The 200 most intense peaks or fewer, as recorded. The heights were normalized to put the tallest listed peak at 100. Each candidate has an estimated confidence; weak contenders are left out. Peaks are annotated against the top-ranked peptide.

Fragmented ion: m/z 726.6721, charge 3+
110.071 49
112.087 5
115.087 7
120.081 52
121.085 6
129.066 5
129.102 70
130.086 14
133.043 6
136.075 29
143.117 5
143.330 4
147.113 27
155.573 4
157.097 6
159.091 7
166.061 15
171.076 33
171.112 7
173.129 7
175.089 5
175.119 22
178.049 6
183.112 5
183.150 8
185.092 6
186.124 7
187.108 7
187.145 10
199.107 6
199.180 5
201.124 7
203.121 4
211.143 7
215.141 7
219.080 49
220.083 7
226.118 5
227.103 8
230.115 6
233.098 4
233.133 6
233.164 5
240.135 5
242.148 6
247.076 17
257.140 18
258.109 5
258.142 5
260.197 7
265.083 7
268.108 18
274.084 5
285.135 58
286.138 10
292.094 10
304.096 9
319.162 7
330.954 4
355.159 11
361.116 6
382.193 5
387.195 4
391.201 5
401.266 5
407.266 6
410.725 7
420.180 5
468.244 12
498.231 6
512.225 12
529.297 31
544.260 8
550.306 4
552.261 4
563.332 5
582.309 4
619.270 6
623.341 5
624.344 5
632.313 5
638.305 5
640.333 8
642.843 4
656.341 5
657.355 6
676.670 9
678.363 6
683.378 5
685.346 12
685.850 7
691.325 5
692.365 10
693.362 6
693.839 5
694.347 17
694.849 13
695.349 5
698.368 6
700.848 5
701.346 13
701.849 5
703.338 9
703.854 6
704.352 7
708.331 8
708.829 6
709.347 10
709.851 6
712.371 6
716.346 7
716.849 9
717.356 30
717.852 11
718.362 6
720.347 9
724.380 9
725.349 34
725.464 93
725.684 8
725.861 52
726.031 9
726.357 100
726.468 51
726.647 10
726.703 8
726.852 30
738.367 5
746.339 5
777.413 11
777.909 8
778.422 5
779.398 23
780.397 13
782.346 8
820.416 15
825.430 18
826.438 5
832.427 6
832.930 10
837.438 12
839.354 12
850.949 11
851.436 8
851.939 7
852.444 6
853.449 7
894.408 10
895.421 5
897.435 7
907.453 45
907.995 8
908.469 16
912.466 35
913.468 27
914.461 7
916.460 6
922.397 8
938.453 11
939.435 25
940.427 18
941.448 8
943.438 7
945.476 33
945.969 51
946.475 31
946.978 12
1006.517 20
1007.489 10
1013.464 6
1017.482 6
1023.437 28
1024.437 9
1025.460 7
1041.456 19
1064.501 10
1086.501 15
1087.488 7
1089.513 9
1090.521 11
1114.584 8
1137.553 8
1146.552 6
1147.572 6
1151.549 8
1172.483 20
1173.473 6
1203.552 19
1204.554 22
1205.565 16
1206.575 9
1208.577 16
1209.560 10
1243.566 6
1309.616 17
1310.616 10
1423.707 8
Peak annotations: y1-H2O 129.102; y8 907.453; y5 529.297; Imm-Y 136.075; b9-H2O 1023.437; y1 147.113; y9 1006.517; b10 1172.483; b9 1041.456; y7 820.416; y1-NH3 130.086; b9-H2O(2+) 512.225; b7 839.354; int. LGD 286.138; b9-H2O M+1 1024.437; b8-H2O 922.397; y10 1137.553; b6 782.346; y6-NH3 640.333; y3 319.162; y6 657.355; b5 619.270; b7(2+) 420.180; Imm-R-NH3 112.087
Sequence: ARMMEYGTTMVSYQPLGDK 0.99
Modifications: none; Calculated monoisotopic mass: 2176.9955 Da; Share of listed intensity explained: 17%; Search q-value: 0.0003; Precursor neutral mass: 2176.994 Da

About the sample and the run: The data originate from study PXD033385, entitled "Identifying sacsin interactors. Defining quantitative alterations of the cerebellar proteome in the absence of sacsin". Species listed for the study: Homo sapiens and Mus musculus. The sample: strain: C57BL/6; material: cerebellum; genotype: wild type; extract: whole tissue lysate (8 M urea); method: Orbitrap Exploris 480. Digestion enzyme: trypsin. Fragmentation by HCD.